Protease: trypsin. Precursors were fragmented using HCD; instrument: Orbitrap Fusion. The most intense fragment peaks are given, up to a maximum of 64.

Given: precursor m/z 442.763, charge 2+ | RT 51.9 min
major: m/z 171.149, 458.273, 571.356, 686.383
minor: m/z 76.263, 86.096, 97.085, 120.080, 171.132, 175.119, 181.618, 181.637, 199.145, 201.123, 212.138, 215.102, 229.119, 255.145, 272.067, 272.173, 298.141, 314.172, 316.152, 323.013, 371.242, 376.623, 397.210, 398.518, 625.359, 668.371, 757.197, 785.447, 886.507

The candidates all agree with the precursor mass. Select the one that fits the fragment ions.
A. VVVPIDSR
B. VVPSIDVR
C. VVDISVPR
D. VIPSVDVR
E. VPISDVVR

VVDISVPR, listed as C.

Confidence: very high, 99%
Peak annotations: {"y6": 686.383, "a2": 171.149, "y5": 571.356, "y4": 458.273, "y2-NH3": 255.145, "b2": 199.145, "y2": 272.173, "b3": 314.172, "y7": 785.447, "int IS": 201.123, "int DIS-H2O": 298.141, "imm. L/I": 86.096, "int DIS": 316.152, "y1": 175.119, "y3": 371.242, "int DI": 229.119, "y6-H2O": 668.371, "int VD": 215.102}